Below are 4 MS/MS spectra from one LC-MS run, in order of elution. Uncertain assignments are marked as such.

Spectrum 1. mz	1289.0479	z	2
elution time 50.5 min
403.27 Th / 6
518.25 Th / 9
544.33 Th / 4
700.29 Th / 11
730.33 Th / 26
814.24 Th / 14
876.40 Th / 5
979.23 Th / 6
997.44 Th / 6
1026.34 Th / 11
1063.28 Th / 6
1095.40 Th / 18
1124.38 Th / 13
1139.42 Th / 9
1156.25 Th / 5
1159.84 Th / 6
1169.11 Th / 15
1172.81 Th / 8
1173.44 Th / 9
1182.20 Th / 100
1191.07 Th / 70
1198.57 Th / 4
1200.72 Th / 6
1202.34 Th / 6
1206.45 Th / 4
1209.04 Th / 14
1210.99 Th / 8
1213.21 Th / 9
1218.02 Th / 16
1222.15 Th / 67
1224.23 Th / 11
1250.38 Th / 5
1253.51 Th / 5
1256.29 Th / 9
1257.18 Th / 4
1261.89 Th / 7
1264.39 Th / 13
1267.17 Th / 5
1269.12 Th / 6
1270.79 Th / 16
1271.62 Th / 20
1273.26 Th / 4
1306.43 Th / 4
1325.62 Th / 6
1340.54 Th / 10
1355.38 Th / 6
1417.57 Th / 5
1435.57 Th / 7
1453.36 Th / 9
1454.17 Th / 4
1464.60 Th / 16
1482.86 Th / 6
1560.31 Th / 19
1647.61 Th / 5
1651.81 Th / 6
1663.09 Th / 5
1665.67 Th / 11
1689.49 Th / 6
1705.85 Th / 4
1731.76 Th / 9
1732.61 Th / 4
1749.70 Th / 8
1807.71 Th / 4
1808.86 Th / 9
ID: [TMT6plex]-SLSNS[Phospho]NPDISGTPTS[Phospho]PDDEVR
Assignment confidence: 40%
Alternative assignments: [TMT6plex]-S[Phospho]LSNSNPDISGTPTS[Phospho]PDDEVR [20%]; [TMT6plex]-SLS[Phospho]NSNPDISGTPTS[Phospho]PDDEVR [15%]
Assignments, assuming the first:
403.27 Th / 6 [y3]
518.25 Th / 9 [y4]
544.33 Th / 4 [none]
700.29 Th / 11 [b5-H3PO4]
730.33 Th / 26 [y6]
814.24 Th / 14 [none]
876.40 Th / 5 [none]
979.23 Th / 6 [none]
997.44 Th / 6 [y9-H3PO4]
1026.34 Th / 11 [b8-H3PO4]
1063.28 Th / 6 [none]
1095.40 Th / 18 [y9]
1124.38 Th / 13 [b8]
1139.42 Th / 9 [b9-H3PO4]
1156.25 Th / 5 [none]
1159.84 Th / 6 [none]
1169.11 Th / 15 [none]
1172.81 Th / 8 [none]
1173.44 Th / 9 [none]
1182.20 Th / 100 [none]
1191.07 Th / 70 [none]
1198.57 Th / 4 [none]
1200.72 Th / 6 [none]
1202.34 Th / 6 [none]
1206.45 Th / 4 [none]
1209.04 Th / 14 [none]
1210.99 Th / 8 [none]
1213.21 Th / 9 [none]
1218.02 Th / 16 [none]
1222.15 Th / 67 [none]
1224.23 Th / 11 [none]
1250.38 Th / 5 [none]
1253.51 Th / 5 [y11]
1256.29 Th / 9 [none]
1257.18 Th / 4 [none]
1261.89 Th / 7 [none]
1264.39 Th / 13 [none]
1267.17 Th / 5 [none]
1269.12 Th / 6 [none]
1270.79 Th / 16 [none]
1271.62 Th / 20 [none]
1273.26 Th / 4 [none]
1306.43 Th / 4 [b10-H2O]
1325.62 Th / 6 [none]
1340.54 Th / 10 [y12]
1355.38 Th / 6 [none]
1417.57 Th / 5 [none]
1435.57 Th / 7 [y13-H2O]
1453.36 Th / 9 [none]
1454.17 Th / 4 [none]
1464.60 Th / 16 [b12-H2O]
1482.86 Th / 6 [none]
1560.31 Th / 19 [none]
1647.61 Th / 5 [y15-H2O]
1651.81 Th / 6 [none]
1663.09 Th / 5 [none]
1665.67 Th / 11 [y15]
1689.49 Th / 6 [none]
1705.85 Th / 4 [none]
1731.76 Th / 9 [none]
1732.61 Th / 4 [none]
1749.70 Th / 8 [b15-H3PO4]
1807.71 Th / 4 [none]
1808.86 Th / 9 [none]

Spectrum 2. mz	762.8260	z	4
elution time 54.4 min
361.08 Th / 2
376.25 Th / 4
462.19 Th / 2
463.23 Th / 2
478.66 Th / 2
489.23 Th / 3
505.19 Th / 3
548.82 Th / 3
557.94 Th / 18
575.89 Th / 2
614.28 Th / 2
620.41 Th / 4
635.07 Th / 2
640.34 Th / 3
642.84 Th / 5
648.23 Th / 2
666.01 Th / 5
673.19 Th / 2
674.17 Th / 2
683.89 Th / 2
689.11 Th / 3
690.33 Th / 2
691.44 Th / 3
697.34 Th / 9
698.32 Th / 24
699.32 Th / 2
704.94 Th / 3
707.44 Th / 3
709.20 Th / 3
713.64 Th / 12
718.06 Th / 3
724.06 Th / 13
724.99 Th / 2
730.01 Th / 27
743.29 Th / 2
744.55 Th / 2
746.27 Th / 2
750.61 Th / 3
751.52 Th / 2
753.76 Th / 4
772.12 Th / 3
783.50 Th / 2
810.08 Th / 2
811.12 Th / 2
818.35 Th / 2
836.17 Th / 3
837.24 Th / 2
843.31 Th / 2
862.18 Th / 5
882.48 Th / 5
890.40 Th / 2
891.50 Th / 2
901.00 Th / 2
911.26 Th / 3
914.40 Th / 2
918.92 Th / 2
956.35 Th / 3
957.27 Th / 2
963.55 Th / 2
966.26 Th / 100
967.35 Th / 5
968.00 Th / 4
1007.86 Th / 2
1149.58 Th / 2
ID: [TMT6plex]-QASASYDS[Phospho]EEEEEGLPM[Oxidation]SYDEK[TMT6plex]
Assignment confidence: 80%
Alternative assignments: [TMT6plex]-QASAS[Phospho]YDSEEEEEGLPM[Oxidation]SYDEK[TMT6plex] [10%]; [TMT6plex]-QAS[Phospho]ASYDSEEEEEGLPM[Oxidation]SYDEK[TMT6plex] [5%]
Organism: Homo sapiens
Assignments, assuming the first:
361.08 Th / 2 [none]
376.25 Th / 4 [y1]
462.19 Th / 2 [none]
463.23 Th / 2 [none]
478.66 Th / 2 [none]
489.23 Th / 3 [none]
505.19 Th / 3 [y2]
548.82 Th / 3 [none]
557.94 Th / 18 [y7++]
575.89 Th / 2 [none]
614.28 Th / 2 [none]
620.41 Th / 4 [y3]
635.07 Th / 2 [none]
640.34 Th / 3 [none]
642.84 Th / 5 [none]
648.23 Th / 2 [none]
666.01 Th / 5 [none]
673.19 Th / 2 [none]
674.17 Th / 2 [none]
683.89 Th / 2 [none]
689.11 Th / 3 [none]
690.33 Th / 2 [none]
691.44 Th / 3 [none]
697.34 Th / 9 [none]
698.32 Th / 24 [y10-H2O++]
699.32 Th / 2 [none]
704.94 Th / 3 [b11-H3PO4++]
707.44 Th / 3 [none]
709.20 Th / 3 [none]
713.64 Th / 12 [none]
718.06 Th / 3 [none]
724.06 Th / 13 [none]
724.99 Th / 2 [none]
730.01 Th / 27 [none]
743.29 Th / 2 [none]
744.55 Th / 2 [none]
746.27 Th / 2 [none]
750.61 Th / 3 [none]
751.52 Th / 2 [none]
753.76 Th / 4 [none]
772.12 Th / 3 [none]
783.50 Th / 2 [y4]
810.08 Th / 2 [none]
811.12 Th / 2 [none]
818.35 Th / 2 [none]
836.17 Th / 3 [none]
837.24 Th / 2 [none]
843.31 Th / 2 [none]
862.18 Th / 5 [none]
882.48 Th / 5 [none]
890.40 Th / 2 [none]
891.50 Th / 2 [none]
901.00 Th / 2 [y13++]
911.26 Th / 3 [none]
914.40 Th / 2 [none]
918.92 Th / 2 [none]
956.35 Th / 3 [none]
957.27 Th / 2 [none]
963.55 Th / 2 [none]
966.26 Th / 100 [none]
967.35 Th / 5 [none]
968.00 Th / 4 [none]
1007.86 Th / 2 [none]
1149.58 Th / 2 [none]

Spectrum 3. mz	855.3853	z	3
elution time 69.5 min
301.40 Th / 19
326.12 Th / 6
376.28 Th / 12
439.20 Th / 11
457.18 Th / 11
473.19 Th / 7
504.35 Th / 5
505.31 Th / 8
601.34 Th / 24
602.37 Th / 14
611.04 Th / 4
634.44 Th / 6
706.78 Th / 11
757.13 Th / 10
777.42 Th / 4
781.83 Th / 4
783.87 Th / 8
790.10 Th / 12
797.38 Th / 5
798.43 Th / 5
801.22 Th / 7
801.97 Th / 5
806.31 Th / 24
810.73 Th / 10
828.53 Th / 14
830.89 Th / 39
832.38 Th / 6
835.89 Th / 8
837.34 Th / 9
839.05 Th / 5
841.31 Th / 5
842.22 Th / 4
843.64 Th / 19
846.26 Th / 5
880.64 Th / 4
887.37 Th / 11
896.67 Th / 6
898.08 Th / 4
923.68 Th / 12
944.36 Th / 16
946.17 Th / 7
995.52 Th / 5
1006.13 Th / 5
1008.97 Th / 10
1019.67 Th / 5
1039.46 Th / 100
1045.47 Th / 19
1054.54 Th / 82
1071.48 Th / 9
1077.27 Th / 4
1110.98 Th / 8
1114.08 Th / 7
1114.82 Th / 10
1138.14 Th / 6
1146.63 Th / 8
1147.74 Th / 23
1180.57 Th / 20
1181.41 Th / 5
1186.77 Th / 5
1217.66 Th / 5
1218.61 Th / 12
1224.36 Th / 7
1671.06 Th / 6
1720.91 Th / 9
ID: [Acetyl]-AETLPGS[Phospho]GDSGPGTASLGPGVAETGTR
Assignment confidence: 45%
Alternative assignments: [Acetyl]-AETLPGSGDS[Phospho]GPGTASLGPGVAETGTR [30%]; [Acetyl]-AETLPGSGDSGPGTAS[Phospho]LGPGVAETGTR [10%]; [Acetyl]-AETLPGSGDSGPGT[Phospho]ASLGPGVAETGTR [5%]
Organism: Homo sapiens
Assignments, assuming the first:
301.40 Th / 19 [none]
326.12 Th / 6 [b3-H2O]
376.28 Th / 12 [none]
439.20 Th / 11 [b4-H2O]
457.18 Th / 11 [b4]
473.19 Th / 7 [none]
504.35 Th / 5 [none]
505.31 Th / 8 [none]
601.34 Th / 24 [none]
602.37 Th / 14 [none]
611.04 Th / 4 [b6]
634.44 Th / 6 [none]
706.78 Th / 11 [none]
757.13 Th / 10 [none]
777.42 Th / 4 [none]
781.83 Th / 4 [none]
783.87 Th / 8 [none]
790.10 Th / 12 [y8 or b18-H3PO4++]
797.38 Th / 5 [none]
798.43 Th / 5 [none]
801.22 Th / 7 [none]
801.97 Th / 5 [none]
806.31 Th / 24 [none]
810.73 Th / 10 [b17++]
828.53 Th / 14 [none]
830.89 Th / 39 [none]
832.38 Th / 6 [none]
835.89 Th / 8 [none]
837.34 Th / 9 [none]
839.05 Th / 5 [none]
841.31 Th / 5 [none]
842.22 Th / 4 [none]
843.64 Th / 19 [none]
846.26 Th / 5 [none]
880.64 Th / 4 [none]
887.37 Th / 11 [y9]
896.67 Th / 6 [none]
898.08 Th / 4 [none]
923.68 Th / 12 [none]
944.36 Th / 16 [y10]
946.17 Th / 7 [none]
995.52 Th / 5 [none]
1006.13 Th / 5 [none]
1008.97 Th / 10 [none]
1019.67 Th / 5 [none]
1039.46 Th / 100 [y11-H2O]
1045.47 Th / 19 [y23-H2O++]
1054.54 Th / 82 [y23++]
1071.48 Th / 9 [none]
1077.27 Th / 4 [none]
1110.98 Th / 8 [y24++]
1114.08 Th / 7 [none]
1114.82 Th / 10 [none]
1138.14 Th / 6 [none]
1146.63 Th / 8 [b26-H3PO4++]
1147.74 Th / 23 [none]
1180.57 Th / 20 [none]
1181.41 Th / 5 [none]
1186.77 Th / 5 [none]
1217.66 Th / 5 [none]
1218.61 Th / 12 [none]
1224.36 Th / 7 [none]
1671.06 Th / 6 [none]
1720.91 Th / 9 [none]

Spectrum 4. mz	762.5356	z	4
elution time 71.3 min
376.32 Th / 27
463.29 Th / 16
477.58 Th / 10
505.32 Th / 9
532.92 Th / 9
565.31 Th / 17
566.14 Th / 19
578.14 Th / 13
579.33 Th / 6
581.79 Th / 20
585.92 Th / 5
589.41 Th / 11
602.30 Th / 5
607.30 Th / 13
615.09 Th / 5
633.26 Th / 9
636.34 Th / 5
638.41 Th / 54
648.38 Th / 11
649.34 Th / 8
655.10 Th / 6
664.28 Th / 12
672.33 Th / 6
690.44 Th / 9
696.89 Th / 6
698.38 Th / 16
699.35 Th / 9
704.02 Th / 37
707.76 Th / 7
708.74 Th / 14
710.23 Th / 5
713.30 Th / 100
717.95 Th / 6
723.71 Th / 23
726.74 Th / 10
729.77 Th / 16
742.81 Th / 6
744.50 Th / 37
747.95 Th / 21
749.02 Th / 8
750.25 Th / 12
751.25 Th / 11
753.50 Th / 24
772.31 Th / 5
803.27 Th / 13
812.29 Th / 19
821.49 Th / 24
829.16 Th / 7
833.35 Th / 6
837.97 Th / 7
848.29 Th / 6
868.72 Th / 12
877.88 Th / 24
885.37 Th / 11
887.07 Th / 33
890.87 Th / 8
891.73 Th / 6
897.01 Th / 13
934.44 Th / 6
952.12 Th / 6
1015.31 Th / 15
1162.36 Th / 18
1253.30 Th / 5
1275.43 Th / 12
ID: [TMT6plex]-DS[Phospho]GSDEDFLMEDDDDS[Phospho]DYGSSK[TMT6plex]
Assignment confidence: 45%
Alternative assignments: [TMT6plex]-DSGS[Phospho]DEDFLMEDDDDS[Phospho]DYGSSK[TMT6plex] [45%]
Organism: Homo sapiens
Assignments, assuming the first:
376.32 Th / 27 [y1]
463.29 Th / 16 [y2]
477.58 Th / 10 [none]
505.32 Th / 9 [none]
532.92 Th / 9 [none]
565.31 Th / 17 [none]
566.14 Th / 19 [none]
578.14 Th / 13 [none]
579.33 Th / 6 [none]
581.79 Th / 20 [b8++]
585.92 Th / 5 [none]
589.41 Th / 11 [y4-H2O or b9-H3PO4++]
602.30 Th / 5 [none]
607.30 Th / 13 [y4]
615.09 Th / 5 [none]
633.26 Th / 9 [none]
636.34 Th / 5 [none]
638.41 Th / 54 [b9++]
648.38 Th / 11 [none]
649.34 Th / 8 [none]
655.10 Th / 6 [none]
664.28 Th / 12 [none]
672.33 Th / 6 [none]
690.44 Th / 9 [none]
696.89 Th / 6 [none]
698.38 Th / 16 [none]
699.35 Th / 9 [none]
704.02 Th / 37 [b10++]
707.76 Th / 7 [y11-H3PO4++]
708.74 Th / 14 [none]
710.23 Th / 5 [none]
713.30 Th / 100 [none]
717.95 Th / 6 [none]
723.71 Th / 23 [none]
726.74 Th / 10 [none]
729.77 Th / 16 [none]
742.81 Th / 6 [none]
744.50 Th / 37 [none]
747.95 Th / 21 [none]
749.02 Th / 8 [none]
750.25 Th / 12 [none]
751.25 Th / 11 [none]
753.50 Th / 24 [none]
772.31 Th / 5 [y12-H3PO4++]
803.27 Th / 13 [none]
812.29 Th / 19 [y12-H2O++]
821.49 Th / 24 [y12++]
829.16 Th / 7 [none]
833.35 Th / 6 [none]
837.97 Th / 7 [y13-H3PO4++]
848.29 Th / 6 [none]
868.72 Th / 12 [none]
877.88 Th / 24 [y13-H2O++]
885.37 Th / 11 [y6]
887.07 Th / 33 [y13++]
890.87 Th / 8 [none]
891.73 Th / 6 [none]
897.01 Th / 13 [none]
934.44 Th / 6 [y14-H2O++]
952.12 Th / 6 [none]
1015.31 Th / 15 [b7]
1162.36 Th / 18 [b8]
1253.30 Th / 5 [none]
1275.43 Th / 12 [b9]

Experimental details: The sample was obtained from Homo sapiens. The study examines how short (3 h) amino acid withdrawal remodels the phosphoproteome of cytosolic and nuclear fractions of HEK293T cells. Fractionated samples from fed and starved cells were combined by TMT labelling, enriched for phosphopeptides and split into high-pH fractions. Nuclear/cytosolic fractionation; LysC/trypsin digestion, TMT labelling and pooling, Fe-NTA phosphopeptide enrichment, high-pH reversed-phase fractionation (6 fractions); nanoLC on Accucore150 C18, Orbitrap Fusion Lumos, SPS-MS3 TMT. Digestion was done with trypsin. Mass spectrometer Orbitrap Fusion Lumos, fragmentation CID. Low-resolution MS/MS; allow 0.5 m/z on fragment masses.